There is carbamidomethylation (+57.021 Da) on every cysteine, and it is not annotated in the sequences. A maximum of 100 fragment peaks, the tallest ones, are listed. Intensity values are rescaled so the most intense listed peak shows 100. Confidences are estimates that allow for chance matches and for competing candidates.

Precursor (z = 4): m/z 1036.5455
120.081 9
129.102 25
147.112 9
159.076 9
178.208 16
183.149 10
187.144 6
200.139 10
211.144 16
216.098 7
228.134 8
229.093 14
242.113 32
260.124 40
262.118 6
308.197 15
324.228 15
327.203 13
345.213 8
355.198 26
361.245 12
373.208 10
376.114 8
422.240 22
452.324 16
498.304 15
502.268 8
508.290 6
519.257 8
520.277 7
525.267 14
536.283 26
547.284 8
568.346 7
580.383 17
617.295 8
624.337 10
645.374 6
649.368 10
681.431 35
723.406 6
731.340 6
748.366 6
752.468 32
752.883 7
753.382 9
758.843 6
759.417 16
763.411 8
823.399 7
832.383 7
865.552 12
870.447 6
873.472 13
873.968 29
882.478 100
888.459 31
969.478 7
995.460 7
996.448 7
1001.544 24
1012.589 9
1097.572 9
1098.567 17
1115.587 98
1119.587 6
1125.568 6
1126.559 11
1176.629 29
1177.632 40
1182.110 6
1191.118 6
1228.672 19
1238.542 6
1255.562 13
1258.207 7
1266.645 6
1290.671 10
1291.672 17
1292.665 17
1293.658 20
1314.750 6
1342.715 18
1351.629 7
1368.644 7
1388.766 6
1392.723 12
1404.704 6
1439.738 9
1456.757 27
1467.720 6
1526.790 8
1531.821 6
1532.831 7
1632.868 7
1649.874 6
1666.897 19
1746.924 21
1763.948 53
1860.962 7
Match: TGTIFNNTYDQLM(+15.99)IATGAKPIIPPINNINLENFHTLK
Estimated probability: 99%
Chemical formula: C187H296N48O56S
Calculated mass: 4142.1511 Da
Mass error: +0.4 ppm
Share of listed intensity explained: 68%
Cleavages seen: 22 of 36
Measured neutral mass: 4142.153 Da
Peak assignments: 882.478 = y_15^2 | 1115.587 = y_9 | 1763.948 = y_15 | 260.124 = b_3 | 242.113 = b_3-18 | 888.459 = y_7 | 873.968 = y_15-17^2 | 1456.757 = y_12 | 536.283 = int. PPINN | 355.198 = b_4-18 | 129.102 = y_1-18 | 1001.544 = y_8 | 422.240 = int. PPIN | 1746.924 = y_15-17 | 1228.672 = y_10 | 1666.897 = y_14 | 1342.715 = y_11 | 1098.567 = y_9-17 | 211.144 = int. PI | 759.417 = y_6 | 452.324 = int. KPII | 498.304 = y_4 | 324.228 = int. PII | 308.197 = int. IPP | 229.093 = int. NN | 1255.562 = b_11 | 873.472 = y_15-18^2 | 1392.723 = b_26-17^2 | 361.245 = y_3 | 373.208 = b_4 | 649.368 = int. PPINNI | 183.149 = int. PI-28 | 200.139 = int. AK | 159.076 = b_2 | 1439.738 = y_12-17 | 120.081 = F immonium | 1097.572 = y_9-18 | 147.112 = y_1 | 228.134 = int. IN | 345.213 = a_4 | 502.268 = b_5-18 | 617.295 = b_6-17 | 1351.629 = b_12-17 | 1258.207 = y_23^2 | 832.383 = b_8-17 | 216.098 = int. NT | 1368.644 = b_12 | 520.277 = b_5 | 645.374 = y_5 | 1649.874 = y_14-17 | 262.118 = int. FN | 731.340 = b_7-17 | 1125.568 = b_21-17^2 | 748.366 = b_7 | 1238.542 = b_11-17 | 870.447 = y_7-18 | 1182.110 = b_22-17^2 | 1314.750 = y_24^2

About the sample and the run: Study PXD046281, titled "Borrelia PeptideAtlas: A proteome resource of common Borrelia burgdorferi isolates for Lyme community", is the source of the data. Sample species: Borreliella burgdorferi. Experimental condition: run type: fraction series; strain: B31-5A4; extract: total proteome, high pH reversed-phase fractionation; fraction: fraction 3.